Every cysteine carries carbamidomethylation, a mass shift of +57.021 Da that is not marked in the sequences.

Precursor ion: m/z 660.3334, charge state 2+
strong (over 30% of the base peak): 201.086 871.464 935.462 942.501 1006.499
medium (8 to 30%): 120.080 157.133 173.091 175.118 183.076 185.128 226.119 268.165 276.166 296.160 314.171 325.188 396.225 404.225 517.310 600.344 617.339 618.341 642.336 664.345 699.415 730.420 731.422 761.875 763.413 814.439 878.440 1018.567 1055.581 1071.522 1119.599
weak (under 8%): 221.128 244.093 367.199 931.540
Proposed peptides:
1) EALAGDVM(+15.99)IQTR	0.99
Chemical formula: C54H94N16O20S; Monoisotopic mass: 1318.6551 Da; Backbone bonds with an ion: 10 of 11; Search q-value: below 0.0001; From protein: Alveolin domain containing intermediate filament IMC14 (ALV9, A0A125YGR4); Position in protein: 551-562; Protein's organism: Toxoplasma gondii; Precursor neutral mass: 1318.652 Da; Stretches of unproven order: E1-A2
Peak labels:
935.462	y_8
1006.499	y_9
201.086	b_2
871.464	y_8-CH4SO
942.501	y_9-CH4SO
664.345	y_5
296.160	b_3-H2O
314.171	b_3
763.413	y_6
173.091	a_2
878.440	y_7
699.415	y_6-CH4SO
404.225	y_3
517.310	y_4
600.344	y_5-CH4SO
814.439	y_7-CH4SO
183.076	b_2-H2O
175.118	y_1
157.133	internal AL-CO
185.128	internal AL
1055.581	y_10-CH4SO
276.166	y_2
244.093	internal AGD
367.199	b_4-H2O

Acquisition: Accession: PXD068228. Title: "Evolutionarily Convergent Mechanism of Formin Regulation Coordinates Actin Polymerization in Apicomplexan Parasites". Organism of origin: Toxoplasma gondii ME49. The sample: strain: ME49; extract: in-gel tryptic digest. Protease used: trypsin. MS/MS acquired on Orbitrap Eclipse.